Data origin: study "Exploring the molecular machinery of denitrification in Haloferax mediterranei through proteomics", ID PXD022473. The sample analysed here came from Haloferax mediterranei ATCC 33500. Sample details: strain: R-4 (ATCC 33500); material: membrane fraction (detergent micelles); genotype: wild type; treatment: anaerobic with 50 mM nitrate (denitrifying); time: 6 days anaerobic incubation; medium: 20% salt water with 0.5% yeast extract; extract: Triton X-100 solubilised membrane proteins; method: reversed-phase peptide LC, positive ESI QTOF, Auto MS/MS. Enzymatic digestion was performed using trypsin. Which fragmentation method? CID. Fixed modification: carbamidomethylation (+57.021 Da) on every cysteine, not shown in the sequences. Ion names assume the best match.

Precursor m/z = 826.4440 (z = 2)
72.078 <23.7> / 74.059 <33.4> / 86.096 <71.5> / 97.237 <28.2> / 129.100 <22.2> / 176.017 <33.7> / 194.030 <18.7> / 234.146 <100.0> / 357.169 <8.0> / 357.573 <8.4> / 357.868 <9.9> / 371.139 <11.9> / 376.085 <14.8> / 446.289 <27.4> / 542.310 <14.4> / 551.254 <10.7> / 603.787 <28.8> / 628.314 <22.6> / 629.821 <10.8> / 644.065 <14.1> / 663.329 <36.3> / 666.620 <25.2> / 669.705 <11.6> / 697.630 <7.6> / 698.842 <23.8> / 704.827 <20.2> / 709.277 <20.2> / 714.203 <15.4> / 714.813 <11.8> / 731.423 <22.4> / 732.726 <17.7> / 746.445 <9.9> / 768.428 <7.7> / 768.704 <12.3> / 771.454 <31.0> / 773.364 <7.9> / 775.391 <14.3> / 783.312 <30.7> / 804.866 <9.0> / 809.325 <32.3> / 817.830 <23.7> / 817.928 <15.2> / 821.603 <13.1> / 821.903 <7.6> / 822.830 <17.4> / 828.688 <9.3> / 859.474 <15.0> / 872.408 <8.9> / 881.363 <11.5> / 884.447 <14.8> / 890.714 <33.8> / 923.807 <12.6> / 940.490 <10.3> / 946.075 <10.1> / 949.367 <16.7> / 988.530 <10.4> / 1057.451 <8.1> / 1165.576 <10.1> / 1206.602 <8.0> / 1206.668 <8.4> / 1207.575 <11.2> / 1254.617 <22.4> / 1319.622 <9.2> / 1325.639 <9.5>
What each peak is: 234.146 y2 +SK | 446.289 y4 +IV | 731.423 y7 +DVA | 859.474 y9 +GA | 988.530 y10 +E | 1254.617 y12 +HE | 1325.639 y13 +A | 663.329 y13 2+ | 698.842 y14 2+ +A | 603.787 b13 2+ | 1319.622 b14 +I | 129.100 y1-H2O | 817.928 prec-NH3 2+ | 72.078 immonium V | 86.096 immonium L/I
Sequences that fit:
1. AAIAAHEEGADVAIVSK, 90%
Calculated mass: 1650.8577 Da
Bond coverage: 9 of 16
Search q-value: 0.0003
Neutral mass: 1650.873 Da
Stretches of unproven order: A1-I3, H6-E7, G9-A10, D11-A13, S16-K17